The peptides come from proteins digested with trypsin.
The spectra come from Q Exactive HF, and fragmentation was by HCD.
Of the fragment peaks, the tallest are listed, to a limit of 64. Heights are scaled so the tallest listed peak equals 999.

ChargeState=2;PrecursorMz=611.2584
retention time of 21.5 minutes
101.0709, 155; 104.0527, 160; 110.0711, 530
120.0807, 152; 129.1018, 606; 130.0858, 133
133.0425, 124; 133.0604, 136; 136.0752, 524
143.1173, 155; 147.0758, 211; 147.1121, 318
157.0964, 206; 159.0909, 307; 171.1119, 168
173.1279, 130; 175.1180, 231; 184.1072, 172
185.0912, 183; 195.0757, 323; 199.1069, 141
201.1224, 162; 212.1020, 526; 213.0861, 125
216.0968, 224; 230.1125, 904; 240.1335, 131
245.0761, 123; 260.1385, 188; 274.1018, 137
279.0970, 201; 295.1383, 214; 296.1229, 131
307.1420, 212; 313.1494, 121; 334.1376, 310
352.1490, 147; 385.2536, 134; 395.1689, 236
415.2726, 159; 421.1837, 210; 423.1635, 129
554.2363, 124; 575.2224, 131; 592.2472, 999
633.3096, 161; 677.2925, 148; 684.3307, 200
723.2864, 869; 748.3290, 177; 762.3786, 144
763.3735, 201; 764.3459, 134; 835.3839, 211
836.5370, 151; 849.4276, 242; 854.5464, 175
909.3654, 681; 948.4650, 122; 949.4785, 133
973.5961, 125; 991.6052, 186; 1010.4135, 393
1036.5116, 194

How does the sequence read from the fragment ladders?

Neutral mass 1220.502 Da (precursor m/z 611.2584, 2+).

Here is the y series, read from the C-terminus and starting from water plus a proton (19.018):
y1 147.1121: +128.0943 = K
y2 307.1420: +160.0299 = C(+57.02)
y3 421.1837: +114.0417 = N
y5 592.2472: +171.0635 = maybe G + N; order not shown
y6 723.2864: +131.0392 = M
y7 909.3654: +186.0790 = W
y8 1010.4135: +101.0481 = T
Final y -> MH+: 211.10 = maybe N + P; order not shown

b series | from N-terminus | start H+ (1.007):
b2 212.1020: +211.0947 = maybe N + P; order not shown
b3 313.1494: +101.0474 = T

Partial sequence: <211.0947>TWM<171.0635>NC(+57.02)K.

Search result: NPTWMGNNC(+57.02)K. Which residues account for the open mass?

211.0947: NP, 211.096 by calculation
171.0635: GN, 171.064 by calculation
Calculated mass 1220.507 Da; observed 1220.502 Da.

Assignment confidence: 0.99
Fragment annotation: 104.0527 is imm M; 129.1018 is y1-H2O; 130.0858 is y1-NH3; 133.0425 is imm C(cam); 147.1121 is y1; 159.0909 is imm W; 184.1072 is a2; 195.0757 is b2-NH3; 212.1020 is b2; 295.1383 is b3-H2O; 296.1229 is b3-NH3; 307.1420 is y2; 313.1494 is b3; 421.1837 is y3; 554.2363 is y9++; 575.2224 is y5-NH3; 592.2472 is y5; 723.2864 is y6; 909.3654 is y7; 1010.4135 is y8